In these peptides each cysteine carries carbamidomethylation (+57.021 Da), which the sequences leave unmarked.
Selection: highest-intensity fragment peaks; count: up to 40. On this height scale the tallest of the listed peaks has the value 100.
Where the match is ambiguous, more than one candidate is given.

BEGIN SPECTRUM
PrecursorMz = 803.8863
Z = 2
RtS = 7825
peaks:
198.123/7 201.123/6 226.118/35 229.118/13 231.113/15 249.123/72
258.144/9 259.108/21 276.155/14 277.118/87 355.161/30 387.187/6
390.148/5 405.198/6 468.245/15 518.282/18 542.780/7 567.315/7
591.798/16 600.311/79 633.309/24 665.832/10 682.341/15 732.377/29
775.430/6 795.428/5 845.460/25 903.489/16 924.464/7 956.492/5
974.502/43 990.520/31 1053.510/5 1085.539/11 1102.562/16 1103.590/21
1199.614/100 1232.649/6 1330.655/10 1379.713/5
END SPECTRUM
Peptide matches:
- EFMPQEIVDLEEK - confident
Modified residues: none | Formula: C71H111N15O25S | Calculated monoisotopic mass: 1605.7596 Da | Precursor mass error: -1.0 ppm | Share of listed intensity explained: 84% | Bonds covered: 10 of 12 | Taxon: Aquifex aeolicus
Annotation:
y10	1199.61
b2	277.12
y10++	600.31
a2	249.12
y8	974.50
int. PQ	226.12
int. PQE	355.16
y6	732.38
y7	845.46
y5	633.31
b2-H2O	259.11
y4	518.28
y9	1102.56
y10-NH3++	591.80
int. PQEIVD	682.34
int. PQEI	468.25
y2	276.16
y9-NH3	1085.54
y11++	665.83
y11	1330.66
y2-H2O	258.14
int. PQEIV	567.32
int. PQ-CO	198.12
y9-H2O++	542.78
y3	405.20
y3-H2O	387.19
b3-H2O	390.15
y8-H2O	956.49
Probable second peptide in the scan: VEFELSGATDLISAR/2 at m/z 804.42, with b2 229.12, y7 775.43, y9 903.49, y10 990.52, y12 1232.65, y13 1379.71

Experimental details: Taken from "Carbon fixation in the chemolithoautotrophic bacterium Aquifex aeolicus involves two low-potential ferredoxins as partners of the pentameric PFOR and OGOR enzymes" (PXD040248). organism=Aquifex aeolicus. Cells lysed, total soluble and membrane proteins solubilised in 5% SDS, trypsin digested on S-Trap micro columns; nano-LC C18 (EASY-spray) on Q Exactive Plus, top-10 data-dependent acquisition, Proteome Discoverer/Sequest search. Proteins were digested with trypsin. Fragmentation was done with HCD.